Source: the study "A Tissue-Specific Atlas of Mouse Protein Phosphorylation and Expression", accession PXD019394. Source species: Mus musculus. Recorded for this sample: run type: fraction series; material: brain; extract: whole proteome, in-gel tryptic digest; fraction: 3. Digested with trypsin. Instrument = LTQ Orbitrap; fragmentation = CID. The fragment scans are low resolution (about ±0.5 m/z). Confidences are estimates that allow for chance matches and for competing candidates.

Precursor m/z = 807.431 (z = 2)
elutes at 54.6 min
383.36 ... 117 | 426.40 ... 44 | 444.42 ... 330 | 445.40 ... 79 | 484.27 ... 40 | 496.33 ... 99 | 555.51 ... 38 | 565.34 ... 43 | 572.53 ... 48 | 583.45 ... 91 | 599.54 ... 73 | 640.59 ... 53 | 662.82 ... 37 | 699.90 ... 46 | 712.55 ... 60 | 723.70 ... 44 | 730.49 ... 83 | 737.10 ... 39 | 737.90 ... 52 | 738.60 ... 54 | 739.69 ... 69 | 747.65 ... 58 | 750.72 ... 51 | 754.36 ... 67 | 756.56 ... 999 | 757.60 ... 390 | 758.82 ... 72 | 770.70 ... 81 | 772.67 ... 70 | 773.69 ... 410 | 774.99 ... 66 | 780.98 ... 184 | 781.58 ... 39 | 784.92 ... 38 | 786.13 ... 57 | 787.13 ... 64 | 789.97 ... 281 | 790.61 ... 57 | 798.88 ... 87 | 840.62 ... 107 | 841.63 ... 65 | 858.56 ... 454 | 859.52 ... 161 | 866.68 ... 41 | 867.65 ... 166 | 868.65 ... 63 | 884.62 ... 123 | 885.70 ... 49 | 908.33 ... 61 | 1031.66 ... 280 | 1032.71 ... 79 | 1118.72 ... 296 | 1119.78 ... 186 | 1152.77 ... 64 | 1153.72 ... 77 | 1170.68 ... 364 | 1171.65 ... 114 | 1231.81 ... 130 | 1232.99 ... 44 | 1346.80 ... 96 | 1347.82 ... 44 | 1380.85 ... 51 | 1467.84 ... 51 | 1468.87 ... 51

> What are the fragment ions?
* 444.42 = y4
* 572.53 = y5 +Q
* 756.56 = y7 +PS
* 884.62 = y8 +Q
* 1031.66 = y9 +F
* 1118.72 = y10 +S
* 1231.81 = y11 +L
* 1346.80 = y12 +D
* 723.70 = y13^2 +V
* 383.36 = b4
* 496.33 = b5 +L
* 583.45 = b6 +S
* 730.49 = b7 +F
* 858.56 = b8 +Q
* 1170.68 = b11 +PSQ
* 1380.85 = b13 +PL
* 1467.84 = b14 +S
* 426.40 = y4-18
* 738.60 = y7-18
* 866.68 = y8-18
* 867.65 = y8-17
* 565.34 = b6-18
* 712.55 = b7-18
* 840.62 = b8-18
* 1152.77 = b11-18
* 1153.72 = b11-17
* 798.88 = precursor-18^2
* 445.40 = y4+i
* 757.60 = y7+i
* 859.52 = b8+i
* 868.65 = y8-17+i
* 885.70 = y8+i
* 1032.71 = y9+i
* 1119.78 = y10+i
* 1171.65 = b11+i
* 1232.99 = y11+i
* 1347.82 = y12+i
* 1468.87 = b14+i

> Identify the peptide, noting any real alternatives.
PAVDLSFQPSQPLSK (confident)

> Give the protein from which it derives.
Tuberin (Tsc2, Q61037), residues 1371 to 1385.